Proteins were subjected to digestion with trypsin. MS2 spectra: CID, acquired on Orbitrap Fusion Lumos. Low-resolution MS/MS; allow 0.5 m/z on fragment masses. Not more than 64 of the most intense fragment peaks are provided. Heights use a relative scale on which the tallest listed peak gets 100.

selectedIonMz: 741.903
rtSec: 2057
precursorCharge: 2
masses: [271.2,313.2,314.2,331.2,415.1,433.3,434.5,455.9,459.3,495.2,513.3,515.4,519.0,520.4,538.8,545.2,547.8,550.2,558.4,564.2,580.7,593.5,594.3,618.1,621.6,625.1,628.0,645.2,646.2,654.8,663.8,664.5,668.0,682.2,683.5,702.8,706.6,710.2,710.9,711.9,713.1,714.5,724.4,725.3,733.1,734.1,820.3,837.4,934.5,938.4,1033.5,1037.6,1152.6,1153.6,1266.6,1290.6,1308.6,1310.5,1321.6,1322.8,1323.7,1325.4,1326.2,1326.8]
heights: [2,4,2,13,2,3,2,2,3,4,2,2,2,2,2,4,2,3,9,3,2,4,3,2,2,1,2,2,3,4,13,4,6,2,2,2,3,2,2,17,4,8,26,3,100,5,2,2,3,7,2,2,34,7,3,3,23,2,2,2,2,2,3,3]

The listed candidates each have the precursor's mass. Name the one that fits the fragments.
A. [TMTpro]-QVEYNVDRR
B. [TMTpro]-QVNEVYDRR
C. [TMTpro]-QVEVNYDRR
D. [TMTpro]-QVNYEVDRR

The answer is D, [TMTpro]-QVNYEVDRR.

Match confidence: confident
Peak labels: parent-H2O++ 733.1, b7+ 1152.6, b8+ 1308.6, y2+ 331.2, b7+ isotope 1153.6, b5+ 938.4, y2-H2O+ 313.2, y4+ 545.2, y7-NH3+ 934.5, b1+ 433.3, b3+ 646.2, b8-H2O+ 1290.6, b2-NH3+ 515.4, b6+ 1037.6